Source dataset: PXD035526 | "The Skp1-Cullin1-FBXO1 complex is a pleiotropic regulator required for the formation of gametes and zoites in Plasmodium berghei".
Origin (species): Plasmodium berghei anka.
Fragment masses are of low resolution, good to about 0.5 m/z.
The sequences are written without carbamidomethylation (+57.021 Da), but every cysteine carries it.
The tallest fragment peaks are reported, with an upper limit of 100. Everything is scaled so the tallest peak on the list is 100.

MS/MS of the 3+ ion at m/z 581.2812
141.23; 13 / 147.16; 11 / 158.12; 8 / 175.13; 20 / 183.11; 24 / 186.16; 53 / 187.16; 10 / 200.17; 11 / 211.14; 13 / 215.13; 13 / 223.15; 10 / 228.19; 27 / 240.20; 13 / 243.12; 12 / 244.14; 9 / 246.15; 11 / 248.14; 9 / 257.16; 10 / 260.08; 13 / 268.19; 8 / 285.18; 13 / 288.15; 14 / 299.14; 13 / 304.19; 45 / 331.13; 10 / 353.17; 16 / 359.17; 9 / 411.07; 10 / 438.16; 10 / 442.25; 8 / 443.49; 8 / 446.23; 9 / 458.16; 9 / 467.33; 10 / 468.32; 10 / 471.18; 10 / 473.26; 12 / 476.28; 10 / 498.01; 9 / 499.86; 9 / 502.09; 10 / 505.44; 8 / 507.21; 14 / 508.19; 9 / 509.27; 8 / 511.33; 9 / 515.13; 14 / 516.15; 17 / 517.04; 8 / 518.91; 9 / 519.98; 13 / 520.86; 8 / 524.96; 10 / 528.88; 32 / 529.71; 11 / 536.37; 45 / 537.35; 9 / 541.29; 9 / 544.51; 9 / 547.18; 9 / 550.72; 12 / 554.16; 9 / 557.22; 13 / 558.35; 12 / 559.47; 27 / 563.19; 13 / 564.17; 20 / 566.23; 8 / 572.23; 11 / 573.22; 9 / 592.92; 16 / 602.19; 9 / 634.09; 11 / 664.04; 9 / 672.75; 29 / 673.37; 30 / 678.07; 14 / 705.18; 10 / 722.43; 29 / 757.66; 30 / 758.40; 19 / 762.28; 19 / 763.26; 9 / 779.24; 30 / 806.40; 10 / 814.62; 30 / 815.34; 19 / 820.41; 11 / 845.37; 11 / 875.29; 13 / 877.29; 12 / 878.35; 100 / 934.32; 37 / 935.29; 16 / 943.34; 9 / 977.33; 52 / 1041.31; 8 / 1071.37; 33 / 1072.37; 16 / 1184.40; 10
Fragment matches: 158.12: y1-NH3, 175.13: y1, 228.19: b2, 299.14: b3, 304.19: y2, 536.37: y9(2+), 547.18: y4, 592.92: y10(2+), 634.09: y5, 672.75: y11(2+), 722.43: y12(2+), 757.66: y13(2+), 762.28: y6, 763.26: y6+i, 814.62: y14(2+), 877.29: y7, 934.32: y8, 935.29: y8+i, 1071.37: y9, 1072.37: y9+i, 1184.40: y10
Likeliest peptide: LNAVCIHGDKSQDER
How sure: high, 99%
Chemical formula: C70H116N24O26S; Mass error: +0.3 ppm; Matched intensity: 29%; Order taken from the database: Q12-D13